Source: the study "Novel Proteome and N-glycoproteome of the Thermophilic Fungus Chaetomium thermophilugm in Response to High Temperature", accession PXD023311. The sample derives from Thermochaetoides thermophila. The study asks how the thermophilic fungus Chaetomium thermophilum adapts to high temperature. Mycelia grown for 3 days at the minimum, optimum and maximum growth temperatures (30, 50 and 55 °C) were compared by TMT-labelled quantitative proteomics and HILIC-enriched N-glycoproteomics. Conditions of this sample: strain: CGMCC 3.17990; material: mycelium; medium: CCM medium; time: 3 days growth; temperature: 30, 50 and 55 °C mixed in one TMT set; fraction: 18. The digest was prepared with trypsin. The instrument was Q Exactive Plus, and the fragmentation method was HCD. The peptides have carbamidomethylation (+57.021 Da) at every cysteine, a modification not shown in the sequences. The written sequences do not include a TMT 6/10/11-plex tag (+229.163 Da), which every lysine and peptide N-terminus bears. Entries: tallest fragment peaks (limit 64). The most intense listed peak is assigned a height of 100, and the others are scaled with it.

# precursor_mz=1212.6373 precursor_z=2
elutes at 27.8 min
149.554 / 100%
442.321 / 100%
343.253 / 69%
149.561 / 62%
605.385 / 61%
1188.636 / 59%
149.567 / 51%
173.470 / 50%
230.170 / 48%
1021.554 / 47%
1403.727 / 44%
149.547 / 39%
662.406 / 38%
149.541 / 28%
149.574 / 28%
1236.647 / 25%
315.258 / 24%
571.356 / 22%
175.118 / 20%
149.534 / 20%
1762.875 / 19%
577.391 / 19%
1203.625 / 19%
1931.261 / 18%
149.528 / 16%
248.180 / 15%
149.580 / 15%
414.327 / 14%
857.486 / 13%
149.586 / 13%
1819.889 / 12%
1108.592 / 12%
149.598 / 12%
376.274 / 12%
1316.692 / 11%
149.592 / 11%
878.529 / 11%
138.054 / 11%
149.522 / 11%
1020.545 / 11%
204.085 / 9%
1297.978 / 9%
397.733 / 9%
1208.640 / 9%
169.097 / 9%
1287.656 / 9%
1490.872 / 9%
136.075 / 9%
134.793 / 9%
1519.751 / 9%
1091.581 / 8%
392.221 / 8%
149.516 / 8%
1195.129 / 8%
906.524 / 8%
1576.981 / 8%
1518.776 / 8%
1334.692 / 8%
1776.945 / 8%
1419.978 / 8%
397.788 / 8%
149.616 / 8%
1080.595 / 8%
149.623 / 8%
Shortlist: {"LVYGPFDSQPAYASQPVTVR": "very high"}
Modified residues: only the fixed ones; Formula: C109[13C]4H171N26[15N]O32; Mass error: -3.6 ppm; Explained intensity: 53%; Bond coverage: 13 of 19; Protein: Dolichyl-diphosphooligosaccharide--protein glycosyltransferase subunit 1 (CTHT_0057180, G0SCG8); Residues: 202-221; Observed mass: 2423.260 Da; Stretches of unproven order: P5-F6, A13-Q15, P16-V19
Interpreted peaks: 136.075: Y immonium | 169.097: PA internal | 175.118: y1 | 230.170: tag ion | 315.258: a1 | 343.253: b1 | 414.327: a2 | 442.321: b2 | 571.356: y5 | 577.391: a3 | 605.385: b3 | 662.406: b4 | 857.486: y8 | 878.529: a6 | 906.524: b6 | 1020.545: y9 | 1021.554: b7 | 1080.595: a8 | 1091.581: y10 | 1108.592: b8 | 1188.636: y11 | 1203.625: prec-18^2 | 1236.647: b9 | 1316.692: y12 | 1403.727: y13 | 1762.875: y16 | 1819.889: y17